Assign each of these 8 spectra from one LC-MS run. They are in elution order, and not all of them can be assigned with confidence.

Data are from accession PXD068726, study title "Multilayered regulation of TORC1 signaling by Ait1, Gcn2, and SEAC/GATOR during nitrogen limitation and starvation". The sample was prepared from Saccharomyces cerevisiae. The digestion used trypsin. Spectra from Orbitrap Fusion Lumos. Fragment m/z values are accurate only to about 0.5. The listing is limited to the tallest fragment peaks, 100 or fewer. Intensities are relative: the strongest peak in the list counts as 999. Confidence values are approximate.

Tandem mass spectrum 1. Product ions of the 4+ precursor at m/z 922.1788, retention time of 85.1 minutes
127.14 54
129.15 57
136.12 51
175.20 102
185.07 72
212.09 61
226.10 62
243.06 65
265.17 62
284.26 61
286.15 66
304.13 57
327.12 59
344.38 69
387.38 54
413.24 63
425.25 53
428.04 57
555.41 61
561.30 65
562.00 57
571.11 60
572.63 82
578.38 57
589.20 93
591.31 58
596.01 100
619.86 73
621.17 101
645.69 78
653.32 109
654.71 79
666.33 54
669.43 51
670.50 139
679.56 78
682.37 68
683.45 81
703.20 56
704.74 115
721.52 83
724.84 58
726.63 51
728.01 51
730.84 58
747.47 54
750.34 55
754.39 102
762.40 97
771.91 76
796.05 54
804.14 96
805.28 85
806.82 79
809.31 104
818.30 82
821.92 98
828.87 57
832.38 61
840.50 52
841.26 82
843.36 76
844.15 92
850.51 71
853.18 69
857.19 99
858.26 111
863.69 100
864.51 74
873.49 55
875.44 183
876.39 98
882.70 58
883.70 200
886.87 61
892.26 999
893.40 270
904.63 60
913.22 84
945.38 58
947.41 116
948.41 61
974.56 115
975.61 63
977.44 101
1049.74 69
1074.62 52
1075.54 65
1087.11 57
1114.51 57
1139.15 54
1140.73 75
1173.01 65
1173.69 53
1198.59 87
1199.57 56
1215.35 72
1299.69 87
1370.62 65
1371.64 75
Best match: TYS[Phospho]PHTTSTTVTTTTNQPPFAATSHVATNNNADR isolated at M+1 (55%); or TY[Phospho]SPHTTSTTVTTTTNQPPFAATSHVATNNNADR isolated at M+1 (15%); or TYSPHTTS[Phospho]TTVTTTTNQPPFAATSHVATNNNADR isolated at M+1 (5%)
Same sequence; the site is what is uncertain.
Observed mass: 3684.686 Da (M+1 peak)
Peaks accounted for for the leading candidate:
136.12: immonium Y
175.20: y1
265.17: b2
589.20: y5
666.33: b5
669.43: b6-98
703.20: y6
721.52: y14^2+
858.26: y8-17
875.44: y8
876.39: y8 M+1
892.26: y17^2+
974.56: y9
975.61: y9 M+1
1198.59: y11
1199.57: y11 M+1
1215.35: y23^2+
1299.69: y12
1370.62: y13

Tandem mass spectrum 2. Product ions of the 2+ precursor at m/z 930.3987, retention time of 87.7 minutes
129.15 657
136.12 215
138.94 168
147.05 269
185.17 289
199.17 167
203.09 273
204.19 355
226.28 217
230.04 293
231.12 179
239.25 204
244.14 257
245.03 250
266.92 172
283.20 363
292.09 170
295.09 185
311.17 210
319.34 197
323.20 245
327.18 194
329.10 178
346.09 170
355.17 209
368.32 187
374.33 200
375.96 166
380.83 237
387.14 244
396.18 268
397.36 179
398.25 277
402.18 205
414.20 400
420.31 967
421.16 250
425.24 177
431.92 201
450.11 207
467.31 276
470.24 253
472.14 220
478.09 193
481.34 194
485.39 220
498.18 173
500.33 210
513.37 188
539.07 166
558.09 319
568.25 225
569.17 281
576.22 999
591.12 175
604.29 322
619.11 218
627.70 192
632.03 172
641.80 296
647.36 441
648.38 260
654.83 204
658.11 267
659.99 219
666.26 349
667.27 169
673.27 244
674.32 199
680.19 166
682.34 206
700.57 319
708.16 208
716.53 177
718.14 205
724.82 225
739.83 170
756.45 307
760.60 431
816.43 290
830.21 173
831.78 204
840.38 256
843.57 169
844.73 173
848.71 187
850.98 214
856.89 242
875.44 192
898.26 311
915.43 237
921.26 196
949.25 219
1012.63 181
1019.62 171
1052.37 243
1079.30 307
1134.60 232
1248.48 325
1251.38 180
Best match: TENS[Phospho]VDNGSDLAGVTDGK isolated at M+1 (55%); or T[Phospho]ENSVDNGSDLAGVTDGK isolated at M+1 (40%)
Same sequence; the site is what is uncertain.
Source protein: Transcription initiation factor TFIID subunit 1 (TAF1, P46677) | Location: 1008-1025 | Observed mass: 1858.783 Da (M+1 peak)
Peaks accounted for for the leading candidate:
129.15: y1-18
147.05: y1
203.09: a2
204.19: y2
319.34: y3
327.18: b3-18
402.18: y4-18
414.20: b4-98
420.31: y4
421.16: y4 M+1
513.37: b5-98
576.22: y6
647.36: y7
708.16: b6-18
760.60: y8
840.38: b7
875.44: y9
1019.62: y11
1248.48: y13

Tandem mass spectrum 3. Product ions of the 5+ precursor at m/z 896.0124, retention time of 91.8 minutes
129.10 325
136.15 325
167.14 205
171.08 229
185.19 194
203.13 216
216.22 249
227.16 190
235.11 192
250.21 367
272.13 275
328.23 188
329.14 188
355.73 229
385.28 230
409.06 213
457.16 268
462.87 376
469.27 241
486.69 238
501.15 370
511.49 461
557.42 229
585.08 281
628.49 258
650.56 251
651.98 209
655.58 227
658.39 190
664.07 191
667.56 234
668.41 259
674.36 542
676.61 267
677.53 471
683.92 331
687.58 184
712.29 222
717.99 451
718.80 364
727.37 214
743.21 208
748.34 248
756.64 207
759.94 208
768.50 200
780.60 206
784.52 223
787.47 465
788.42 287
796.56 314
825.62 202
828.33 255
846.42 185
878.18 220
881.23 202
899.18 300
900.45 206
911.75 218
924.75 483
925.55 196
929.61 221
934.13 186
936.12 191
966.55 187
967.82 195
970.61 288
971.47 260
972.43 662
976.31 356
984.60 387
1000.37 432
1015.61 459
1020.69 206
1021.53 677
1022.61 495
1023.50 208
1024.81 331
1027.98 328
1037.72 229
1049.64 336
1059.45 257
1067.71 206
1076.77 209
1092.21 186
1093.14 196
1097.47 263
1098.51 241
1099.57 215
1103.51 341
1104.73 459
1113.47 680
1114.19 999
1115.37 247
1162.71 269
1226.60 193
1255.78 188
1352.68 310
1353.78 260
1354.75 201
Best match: SDT[Phospho]EKDKDVPMVDSHEATEEPPTTSTNTPSFPHLAQEQAK isolated at M+1 (60%); or S[Phospho]DTEKDKDVPMVDSHEATEEPPTTSTNTPSFPHLAQEQAK isolated at M+1 (35%)
Same sequence; the site is what is uncertain.
Source protein: Chromatin structure-remodeling complex protein RSC8 (RSC8, P43609) | Location: 2-41 | Observed mass: 4475.026 Da (M+1 peak)
Peaks accounted for for the leading candidate:
129.10: y1-18
203.13: b2
272.13: b5-98^2+
328.23: y3-18
462.87: y8^2+
511.49: y9^2+
628.49: y11^2+
658.39: b6-98
674.36: y6
784.52: y14^2+
787.47: y7
788.42: y7 M+1
924.75: y8
925.55: y8 M+1
934.13: b17-98^2+
984.60: b18-98^2+
1000.37: b9-98
1021.53: y9
1022.61: y9 M+1
1027.98: y19^2+
1076.77: y20^2+
1103.51: b30^3+
1113.47: b20-98^2+
1162.71: b20^2+
1255.78: y11
1352.68: y12
1353.78: y12 M+1

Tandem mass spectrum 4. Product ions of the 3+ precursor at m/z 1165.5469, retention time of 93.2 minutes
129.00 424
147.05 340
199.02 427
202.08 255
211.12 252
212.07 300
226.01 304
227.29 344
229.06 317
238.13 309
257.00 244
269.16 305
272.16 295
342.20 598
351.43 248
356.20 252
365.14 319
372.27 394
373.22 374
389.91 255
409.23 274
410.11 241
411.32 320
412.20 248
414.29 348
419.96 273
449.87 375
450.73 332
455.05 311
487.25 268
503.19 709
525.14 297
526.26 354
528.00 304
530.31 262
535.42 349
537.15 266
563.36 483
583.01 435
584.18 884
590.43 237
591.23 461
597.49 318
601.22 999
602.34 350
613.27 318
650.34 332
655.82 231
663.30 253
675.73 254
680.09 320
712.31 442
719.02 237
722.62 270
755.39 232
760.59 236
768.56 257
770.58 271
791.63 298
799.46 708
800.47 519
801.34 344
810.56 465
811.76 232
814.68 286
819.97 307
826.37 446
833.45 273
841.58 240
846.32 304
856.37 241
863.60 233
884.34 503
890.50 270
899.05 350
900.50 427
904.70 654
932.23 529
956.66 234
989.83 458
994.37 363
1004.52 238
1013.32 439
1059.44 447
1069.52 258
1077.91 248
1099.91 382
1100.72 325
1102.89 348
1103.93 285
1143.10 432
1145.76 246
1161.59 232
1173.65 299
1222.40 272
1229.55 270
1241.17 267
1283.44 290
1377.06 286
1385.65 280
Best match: HQM[Oxidation]DLGDSSANGNANGASAPNGPTISLTPTPNENK isolated at M+1 (85%)
Elemental formula: C141H225N45O57S | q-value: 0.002 | Source protein: GTP-binding protein YPT31/YPT8 (YPT31, P38555) | Location: 181-215 | Observed mass: 3493.619 Da (M+1 peak)
Peaks accounted for:
147.05: y1
238.13: a2
487.25: y4-17
601.22: y5
602.34: y5 M+1
799.46: y7
863.60: b18-18^2+
900.50: y8
956.66: b20^2+
1004.52: b21-18^2+
1013.32: b21^2+ or y9
1161.59: y24^2+
1229.55: b12
1241.17: b26^2+

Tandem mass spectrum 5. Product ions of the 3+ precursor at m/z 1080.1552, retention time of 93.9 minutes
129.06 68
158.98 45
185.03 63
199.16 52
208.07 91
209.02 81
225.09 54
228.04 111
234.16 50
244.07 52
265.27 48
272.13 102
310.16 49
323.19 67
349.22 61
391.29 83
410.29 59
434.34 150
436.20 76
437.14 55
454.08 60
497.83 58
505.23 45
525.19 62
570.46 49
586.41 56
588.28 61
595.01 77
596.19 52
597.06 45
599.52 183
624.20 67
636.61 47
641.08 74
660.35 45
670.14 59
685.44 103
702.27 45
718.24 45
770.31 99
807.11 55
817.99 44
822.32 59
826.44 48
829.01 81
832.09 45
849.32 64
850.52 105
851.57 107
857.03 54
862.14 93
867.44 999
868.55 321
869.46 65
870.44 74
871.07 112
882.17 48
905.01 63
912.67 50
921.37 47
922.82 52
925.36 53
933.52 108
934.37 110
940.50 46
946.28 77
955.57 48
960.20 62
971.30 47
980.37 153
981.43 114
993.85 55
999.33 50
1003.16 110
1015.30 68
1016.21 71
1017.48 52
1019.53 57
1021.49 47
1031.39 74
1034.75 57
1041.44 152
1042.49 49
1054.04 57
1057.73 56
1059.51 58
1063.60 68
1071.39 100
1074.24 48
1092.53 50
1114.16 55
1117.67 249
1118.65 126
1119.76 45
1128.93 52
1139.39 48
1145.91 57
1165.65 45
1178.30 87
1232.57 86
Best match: QPTGSYTDNFYGS[Phospho]PSSVHDHLPPSQSVPR isolated at M+1 (85%)
Elemental formula: C138H202N39O50P | Source protein: Nitrogen permease reactivator protein (NPR1, P22211) | Location: 324-352 | Observed mass: 3237.444 Da (M+1 peak)
Peaks accounted for:
208.07: b2-18
272.13: y2
434.34: y8^2+
586.41: y5
685.44: y12^2+
770.31: y7
850.52: b8 or y8-17
867.44: y8
868.55: y8 M+1
870.44: y16^2+
933.52: y18-98^2+
980.37: y9
981.43: y9 M+1
1003.16: b18^2+
1117.67: y10
1118.65: y10 M+1
1232.57: y11

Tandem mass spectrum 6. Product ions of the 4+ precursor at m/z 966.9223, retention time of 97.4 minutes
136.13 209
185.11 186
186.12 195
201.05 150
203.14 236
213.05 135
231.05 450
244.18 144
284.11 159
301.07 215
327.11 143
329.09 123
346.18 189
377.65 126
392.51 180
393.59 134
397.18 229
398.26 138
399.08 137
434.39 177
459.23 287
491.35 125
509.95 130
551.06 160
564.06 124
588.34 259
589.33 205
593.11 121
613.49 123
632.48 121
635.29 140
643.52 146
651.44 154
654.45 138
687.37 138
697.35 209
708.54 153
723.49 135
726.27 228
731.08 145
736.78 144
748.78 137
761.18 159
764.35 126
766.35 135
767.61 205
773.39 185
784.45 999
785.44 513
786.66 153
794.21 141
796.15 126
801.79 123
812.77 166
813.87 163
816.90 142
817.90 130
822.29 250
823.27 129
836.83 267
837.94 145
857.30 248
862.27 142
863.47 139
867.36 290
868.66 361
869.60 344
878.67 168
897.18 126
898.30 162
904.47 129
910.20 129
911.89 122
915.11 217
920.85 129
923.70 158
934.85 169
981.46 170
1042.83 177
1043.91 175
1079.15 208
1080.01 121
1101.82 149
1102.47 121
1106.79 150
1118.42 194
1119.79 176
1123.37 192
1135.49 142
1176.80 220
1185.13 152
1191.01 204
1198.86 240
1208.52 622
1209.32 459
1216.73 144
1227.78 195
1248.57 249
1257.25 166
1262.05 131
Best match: TETT[Phospho]PDNVGQDIPVNAHSVHEEC[Carbamidomethyl]SSNT[Phospho]PVEINGR isolated at M+1 (45%); or TETTPDNVGQDIPVNAHS[Phospho]VHEEC[Carbamidomethyl]SSNT[Phospho]PVEINGR isolated at M+1 (15%); or TETTPDNVGQDIPVNAHSVHEEC[Carbamidomethyl]S[Phospho]SNT[Phospho]PVEINGR isolated at M+1 (10%); or TETTPDNVGQDIPVNAHSVHEEC[Carbamidomethyl]SS[Phospho]NT[Phospho]PVEINGR isolated at M+1 (10%)
Same sequence; the site is what is uncertain.
Observed mass: 3863.660 Da (M+1 peak)
Peaks accounted for for the leading candidate:
213.05: b2-18
231.05: b2
329.09: y3-17
346.18: y3
459.23: y4
588.34: y5
687.37: y6
766.35: y7-18
784.45: y7
785.44: y7 M+1
981.46: y9-98
1123.37: b10
1208.52: y21^2+
1257.25: y22^2+ or b23-98^2+

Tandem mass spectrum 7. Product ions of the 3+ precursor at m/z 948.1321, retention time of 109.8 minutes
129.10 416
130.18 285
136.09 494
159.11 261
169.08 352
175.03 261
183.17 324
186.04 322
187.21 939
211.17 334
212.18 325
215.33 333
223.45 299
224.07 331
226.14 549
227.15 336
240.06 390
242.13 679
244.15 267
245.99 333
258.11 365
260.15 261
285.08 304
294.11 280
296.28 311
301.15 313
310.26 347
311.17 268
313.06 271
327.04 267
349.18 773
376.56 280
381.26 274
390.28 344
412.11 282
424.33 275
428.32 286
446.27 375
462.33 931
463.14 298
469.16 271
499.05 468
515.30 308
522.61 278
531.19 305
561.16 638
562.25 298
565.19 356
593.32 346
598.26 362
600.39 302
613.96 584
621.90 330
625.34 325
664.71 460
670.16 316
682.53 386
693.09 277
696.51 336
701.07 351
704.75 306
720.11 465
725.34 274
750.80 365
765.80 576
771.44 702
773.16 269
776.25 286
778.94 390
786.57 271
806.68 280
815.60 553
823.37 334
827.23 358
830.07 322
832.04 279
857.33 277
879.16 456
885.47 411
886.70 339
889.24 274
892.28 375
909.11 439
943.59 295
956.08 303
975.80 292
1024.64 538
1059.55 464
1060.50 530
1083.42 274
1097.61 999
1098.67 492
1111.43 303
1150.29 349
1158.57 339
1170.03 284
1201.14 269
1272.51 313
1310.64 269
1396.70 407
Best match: ATSVSTS[Phospho]PKLEEQMNVSSNPIVLSDK isolated at M+1 (75%); or ATSVST[Phospho]SPKLEEQMNVSSNPIVLSDK isolated at M+1 (10%); or ATSVS[Phospho]TSPKLEEQMNVSSNPIVLSDK isolated at M+1 (5%)
Same sequence; the site is what is uncertain.
Source protein: Protein STB3 (STB3, Q12427) | Location: 376-401 | Observed mass: 2841.374 Da (M+1 peak)
Peaks accounted for for the leading candidate:
129.10: y1-18
175.03: y3^2+
242.13: b3-18
244.15: y2-18
260.15: b3
349.18: y3
446.27: b5
462.33: y4
463.14: y4 M+1
561.16: y5
562.25: y5 M+1
720.11: b13^2+
771.44: y7
776.25: b14-18^2+
885.47: y8
1059.55: y10
1158.57: y11
1310.64: b12

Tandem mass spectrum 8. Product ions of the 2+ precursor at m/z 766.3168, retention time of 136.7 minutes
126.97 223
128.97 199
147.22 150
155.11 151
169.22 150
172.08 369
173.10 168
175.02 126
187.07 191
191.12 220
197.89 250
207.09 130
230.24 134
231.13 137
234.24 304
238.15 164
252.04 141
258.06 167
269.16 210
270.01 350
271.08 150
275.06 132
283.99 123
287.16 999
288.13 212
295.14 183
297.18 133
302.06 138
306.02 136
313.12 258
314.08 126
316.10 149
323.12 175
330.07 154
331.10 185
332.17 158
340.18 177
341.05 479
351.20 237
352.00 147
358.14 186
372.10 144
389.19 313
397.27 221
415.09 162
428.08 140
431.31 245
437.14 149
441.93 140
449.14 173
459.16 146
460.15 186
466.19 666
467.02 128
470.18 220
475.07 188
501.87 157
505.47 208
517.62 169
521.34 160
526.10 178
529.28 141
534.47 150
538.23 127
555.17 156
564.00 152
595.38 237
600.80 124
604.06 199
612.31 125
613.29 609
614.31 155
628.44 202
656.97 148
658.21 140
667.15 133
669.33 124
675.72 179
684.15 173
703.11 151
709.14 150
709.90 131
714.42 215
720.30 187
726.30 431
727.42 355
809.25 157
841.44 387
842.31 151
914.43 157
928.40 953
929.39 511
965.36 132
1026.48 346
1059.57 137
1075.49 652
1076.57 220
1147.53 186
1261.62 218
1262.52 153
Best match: GNDAFSDLFS[Phospho]YSK isolated at M+1 (80%); or GNDAFSDLFSYS[Phospho]K isolated at M+1 (20%)
Same sequence; the site is what is uncertain.
Source protein: Epsin-5 (ENT5, Q03769) | Location: 396-408 | Observed mass: 1530.619 Da (M+1 peak)
Peaks accounted for for the leading candidate:
147.22: y1
155.11: b2-17
172.08: b2
234.24: y2
269.16: b3-18
287.16: b3
340.18: b4-18
358.14: b4
397.27: y3
466.19: y4-98
467.02: y4-98 M+1
613.29: y5-98
614.31: y5-98 M+1
726.30: y6-98
841.44: y7-98
842.31: y7-98 M+1
928.40: y8-98
929.39: y8-98 M+1
1026.48: y8
1075.49: y9-98
1076.57: y9-98 M+1
1261.62: y11-98
1262.52: y11-98 M+1